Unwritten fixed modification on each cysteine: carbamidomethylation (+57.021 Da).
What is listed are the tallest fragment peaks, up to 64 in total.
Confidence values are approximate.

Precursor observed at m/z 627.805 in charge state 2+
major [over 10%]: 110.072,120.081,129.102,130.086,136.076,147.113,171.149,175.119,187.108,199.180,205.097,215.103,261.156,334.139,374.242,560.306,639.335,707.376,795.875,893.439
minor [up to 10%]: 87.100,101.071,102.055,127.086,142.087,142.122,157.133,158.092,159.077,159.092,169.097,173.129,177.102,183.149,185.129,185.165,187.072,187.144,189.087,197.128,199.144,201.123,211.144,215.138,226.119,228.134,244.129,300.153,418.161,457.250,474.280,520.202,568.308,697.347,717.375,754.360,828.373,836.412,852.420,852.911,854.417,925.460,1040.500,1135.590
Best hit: DVFGEFGEINK
Match confidence: confident
Mods: none; Chemical formula: C57H83N13O19; Monoisotopic mass: 1253.5928 Da; Intensity explained: 60%; Species: Caenorhabditis elegans; Precursor neutral mass: 1253.595 Da; Order not fixed by the main ion series: D1-V2, G7-E8
Peak labels: 147.11 y1+ +K, 261.16 y2+ +N, 374.24 y3+ +I, 560.31 y5+ +GE, 707.38 y6+ +F, 836.41 y7+ +E, 893.44 y8+ +G, 1040.50 y9+ +F, 215.10 b2+ +DV, 129.10 y1-H2O+, 130.09 y1-NH3+, 244.13 y2-NH3+, 187.11 a2+, 159.08 internal GE-CO, 177.10 internal FG-CO, 187.07 internal GE, 205.10 internal FG, 228.13 internal IN, 334.14 internal FGE, 102.06 imm(E), 120.08 imm(F)

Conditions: Species listed for the study: Caenorhabditis elegans and Homo sapiens. Protein digestion was performed with trypsin. These are HCD spectra acquired on Q Exactive HF.